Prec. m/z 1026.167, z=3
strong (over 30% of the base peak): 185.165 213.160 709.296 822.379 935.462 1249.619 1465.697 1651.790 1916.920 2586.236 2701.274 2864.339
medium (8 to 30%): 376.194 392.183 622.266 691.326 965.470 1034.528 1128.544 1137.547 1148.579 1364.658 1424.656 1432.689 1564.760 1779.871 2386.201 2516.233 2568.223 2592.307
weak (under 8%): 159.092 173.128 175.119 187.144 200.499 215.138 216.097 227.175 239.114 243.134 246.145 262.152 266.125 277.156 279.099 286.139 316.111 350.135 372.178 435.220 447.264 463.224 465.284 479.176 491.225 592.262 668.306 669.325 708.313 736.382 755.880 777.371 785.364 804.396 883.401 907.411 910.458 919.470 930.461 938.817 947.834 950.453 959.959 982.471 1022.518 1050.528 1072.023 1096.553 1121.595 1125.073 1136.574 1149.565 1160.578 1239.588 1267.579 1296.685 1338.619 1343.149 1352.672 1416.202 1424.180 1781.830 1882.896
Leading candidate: VLYDAEIS[Formyl]QIHQSVTDTNVILSMDNSR
Certainty: 85%
Mods: formylation on S8 | Molecular formula: C130H210N36O48S | Share of listed intensity explained: 75% | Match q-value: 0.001 | Precursor neutral mass: 3075.479 Da | Residues the ladder does not order: V1-L2, Y3-E6, I7-I10
Explained peaks: 175.119 = y1; 262.152 = y2; 376.194 = y3; 491.225 = y4; 622.266 = y5; 709.296 = y6; 822.379 = y7; 935.462 = y8; 1034.528 = y9; 1148.579 = y10; 1249.619 = y11; 1364.658 = y12; 1465.697 = y13; 1564.760 = y14; 1651.790 = y15; 1779.871 = y16; 1916.920 = y17; 2386.201 = y21; 2864.339 = y25; 1432.689 = y25^2; 213.160 = b2; 691.326 = b6; 1160.578 = b10; 2586.236 = b23; 2701.274 = b24; 950.453 = y17-17^2; 1128.544 = y20-17^2; 1424.180 = y25-17^2; 2568.223 = b23-18; 185.165 = a2; 215.138 = int(EI-28); 216.097 = int(QS); 227.175 = int(IL); 243.134 = int(EI); 266.125 = int(HQ); 277.156 = int(LY); 279.099 = int(YD); 316.111 = int(DAE); 350.135 = int(YDA); 392.183 = int(LYD); 479.176 = int(YDAE)

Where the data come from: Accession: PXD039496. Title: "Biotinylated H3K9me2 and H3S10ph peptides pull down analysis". The material is from Mus musculus. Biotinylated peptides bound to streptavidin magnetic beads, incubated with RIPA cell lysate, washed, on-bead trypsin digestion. Sample conditions: strain: EGFP-SSC cell line; material: spermatogonial stem cell lysate; treatment: H3K9me2 peptide bait; time: 48 h differentiation co-culture; extract: biotin-streptavidin peptide pull-down, on-bead digest. Cleavage enzyme: trypsin. Source instrument: Orbitrap Fusion Lumos. Multiply charged fragments may be listed at their singly charged m/z, since the data were charge-deconvoluted.